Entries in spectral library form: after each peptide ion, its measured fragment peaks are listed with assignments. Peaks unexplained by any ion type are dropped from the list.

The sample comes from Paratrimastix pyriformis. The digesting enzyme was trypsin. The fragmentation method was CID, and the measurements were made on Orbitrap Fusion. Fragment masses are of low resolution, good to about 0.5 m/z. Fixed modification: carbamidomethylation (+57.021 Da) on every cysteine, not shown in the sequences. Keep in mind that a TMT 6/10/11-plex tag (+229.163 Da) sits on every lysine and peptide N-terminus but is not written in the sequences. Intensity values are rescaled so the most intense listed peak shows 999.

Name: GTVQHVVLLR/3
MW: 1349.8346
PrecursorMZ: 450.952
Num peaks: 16
175.1 52 y1
368.9 306 y6²⁺
376.8 999 b5²⁺
388.1 46 b2
426.3 414 b6²⁺
445.2 220 prec-H2O³⁺
475.9 90 b7²⁺
487.3 126 b3
500.3 697 y4
501.4 152 y4 13C
532.4 92 b8²⁺
599.4 375 y5
600.4 81 y5 13C
615.3 460 b4
616.4 98 b4 13C
736.5 113 y6
Confidence: high